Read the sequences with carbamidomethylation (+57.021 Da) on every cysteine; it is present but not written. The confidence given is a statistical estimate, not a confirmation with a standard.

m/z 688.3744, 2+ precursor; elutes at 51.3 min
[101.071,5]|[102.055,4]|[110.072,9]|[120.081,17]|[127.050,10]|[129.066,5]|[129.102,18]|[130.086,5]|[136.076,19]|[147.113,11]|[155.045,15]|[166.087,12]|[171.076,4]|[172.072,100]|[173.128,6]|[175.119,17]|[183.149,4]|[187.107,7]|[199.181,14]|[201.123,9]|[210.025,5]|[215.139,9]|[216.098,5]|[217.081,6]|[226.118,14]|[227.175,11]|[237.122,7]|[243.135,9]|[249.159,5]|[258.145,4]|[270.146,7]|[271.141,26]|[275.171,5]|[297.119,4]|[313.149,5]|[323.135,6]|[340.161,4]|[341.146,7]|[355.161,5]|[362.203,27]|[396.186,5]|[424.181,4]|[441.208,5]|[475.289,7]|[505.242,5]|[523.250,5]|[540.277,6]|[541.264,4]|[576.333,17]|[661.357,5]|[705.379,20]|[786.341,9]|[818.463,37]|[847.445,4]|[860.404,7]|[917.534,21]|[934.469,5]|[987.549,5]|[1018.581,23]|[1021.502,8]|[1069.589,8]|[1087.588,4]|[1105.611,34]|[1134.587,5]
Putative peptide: GNVSTVIETISQK, 99%
Formula: C58H102N16O22; Calculated mass: 1374.7355 Da; Error: -0.9 ppm; Intensity explained: 63%; Species: Felis catus; Observed mass: 1374.734 Da
Fragment matches:
101.07,Imm-Q
102.06,Imm-E
129.10,y1-H2O
130.09,y1-NH3
147.11,y1
155.05,b2-NH3
172.07,b2
173.13,int TV-CO
187.11,int VS
201.12,int TV
215.14,int TI
216.10,int SQ
243.14,int IE
258.15,y2-NH3
271.14,b3
275.17,y2
340.16,b4-H2O
341.15,b4-NH3
362.20,y3
441.21,b5-H2O
475.29,y4
540.28,b6-H2O
541.26,b6-NH3
576.33,y5
705.38,y6
818.46,y7
917.53,y8
1018.58,y9
1105.61,y10

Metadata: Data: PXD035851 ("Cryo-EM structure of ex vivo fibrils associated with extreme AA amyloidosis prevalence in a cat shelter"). Species sampled: Felis catus. Kidney amyloid fibrils extracted by collagenase digestion, Tris-EDTA homogenisation and water extraction; urea/DTT solubilised, alkylated, trypsin digested, C18 cleanup; nanoLC C18 70 min gradient, Q Exactive positive mode, top-10 HCD DDA. The sample: strain: domestic short hair; material: kidney; health: AA amyloidosis with renal failure; setting: animal shelter. Digested with trypsin. Acquisition: HCD on Q Exactive.